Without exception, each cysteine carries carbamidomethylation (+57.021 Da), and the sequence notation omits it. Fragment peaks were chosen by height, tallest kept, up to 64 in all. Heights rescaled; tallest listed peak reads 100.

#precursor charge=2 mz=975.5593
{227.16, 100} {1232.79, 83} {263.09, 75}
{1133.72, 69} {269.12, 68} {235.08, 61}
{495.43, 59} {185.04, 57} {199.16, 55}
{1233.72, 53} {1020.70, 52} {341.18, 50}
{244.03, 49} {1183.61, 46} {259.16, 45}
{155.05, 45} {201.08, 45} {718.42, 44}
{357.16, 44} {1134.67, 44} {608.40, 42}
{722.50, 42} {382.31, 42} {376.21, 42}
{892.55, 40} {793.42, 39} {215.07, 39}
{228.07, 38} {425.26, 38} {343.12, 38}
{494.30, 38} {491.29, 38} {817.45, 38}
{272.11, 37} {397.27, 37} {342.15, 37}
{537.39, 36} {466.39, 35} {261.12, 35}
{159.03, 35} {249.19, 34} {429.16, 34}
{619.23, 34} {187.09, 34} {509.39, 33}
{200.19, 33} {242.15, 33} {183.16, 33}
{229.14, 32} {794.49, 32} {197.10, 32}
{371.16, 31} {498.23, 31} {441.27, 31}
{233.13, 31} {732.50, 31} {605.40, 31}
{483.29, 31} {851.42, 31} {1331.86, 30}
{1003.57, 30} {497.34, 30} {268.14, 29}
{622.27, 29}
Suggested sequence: DFIDQVVLQVANLLLGGK[Label:13C(6)15N(2)]
Estimated probability: 99%
Alternative assignments: n/a
Modified residues: a heavy SILAC label on K18 | Formula: C83[13C]6H148N20[15N]2O26 | Calculated mass: 1949.1077 Da | Precursor mass error: -1.9 ppm | Protein match: Probable tRNA (uracil-O(2)-)-methyltransferase (TRMT44, Q8IYL2) | Species: Homo sapiens | Residues the ladder does not order: D1-F2
Peak assignments: 155.05 = y1 | 235.08 = a2 | 263.09 = b2 | 269.12 = y3 | 376.21 = b3 | 382.31 = y4 | 491.29 = b4 | 495.43 = y5 | 608.40 = y6 | 619.23 = b5 | 718.42 = b6 | 722.50 = y7 | 793.42 = y8 | 817.45 = b7 | 892.55 = y9 | 1020.70 = y10 | 1133.72 = y11 | 1134.67 = y11+i | 1232.79 = y12 | 1233.72 = y12+i | 1331.86 = y13

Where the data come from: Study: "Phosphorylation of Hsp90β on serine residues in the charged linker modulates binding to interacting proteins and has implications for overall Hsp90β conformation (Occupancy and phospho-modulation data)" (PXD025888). organism=Homo sapiens. Source instrument: Orbitrap Fusion. Fragments were measured at unit resolution, so match them within 0.5 m/z.